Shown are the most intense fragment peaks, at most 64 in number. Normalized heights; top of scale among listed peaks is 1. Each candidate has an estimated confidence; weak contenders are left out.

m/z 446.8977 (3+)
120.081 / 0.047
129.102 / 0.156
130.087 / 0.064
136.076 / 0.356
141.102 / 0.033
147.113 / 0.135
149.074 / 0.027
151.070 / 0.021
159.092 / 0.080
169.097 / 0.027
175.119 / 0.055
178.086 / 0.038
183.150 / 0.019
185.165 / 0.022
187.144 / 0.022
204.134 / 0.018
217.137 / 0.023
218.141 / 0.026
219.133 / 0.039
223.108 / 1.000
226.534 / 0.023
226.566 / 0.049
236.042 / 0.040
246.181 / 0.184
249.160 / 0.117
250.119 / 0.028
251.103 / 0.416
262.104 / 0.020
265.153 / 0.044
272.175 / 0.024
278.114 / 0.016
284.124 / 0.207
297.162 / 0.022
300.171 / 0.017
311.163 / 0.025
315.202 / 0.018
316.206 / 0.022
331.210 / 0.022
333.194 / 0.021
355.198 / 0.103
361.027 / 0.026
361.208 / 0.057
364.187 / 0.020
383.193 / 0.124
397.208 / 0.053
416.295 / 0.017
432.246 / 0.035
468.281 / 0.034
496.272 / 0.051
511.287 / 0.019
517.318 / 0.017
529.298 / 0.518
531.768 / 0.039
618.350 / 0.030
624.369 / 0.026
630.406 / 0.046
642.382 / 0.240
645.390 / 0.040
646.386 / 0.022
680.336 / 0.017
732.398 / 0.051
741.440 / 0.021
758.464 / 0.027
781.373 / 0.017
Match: YIGSWNSDKIR
How sure: 0.90
Modifications: none; Formula: C60H91N17O18; Explained intensity: 14%; Cleavages seen: 5 of 10; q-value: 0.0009; Organism: Fervidobacterium pennivorans; Neutral mass: 1337.671 Da
Annotation:
ion	m/z
imm Y	136.08
imm W	159.09
y1	175.12
a2	249.16
y3	416.30
y9^2+	531.77
y5	618.35
y6	732.40
Probably mixed in: SYLPADVK/2 at m/z 446.74, with y1 147.11, y2 246.18, b2 251.10, y3 361.21, b3 364.19, y4 432.25, y5 529.30, y6 642.38

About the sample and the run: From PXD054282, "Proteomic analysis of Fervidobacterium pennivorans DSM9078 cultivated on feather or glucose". The biological material was derived from Fervidobacterium pennivorans DSM 9078. The proteins were cleaved with trypsin. The instrument was Orbitrap Exploris 480.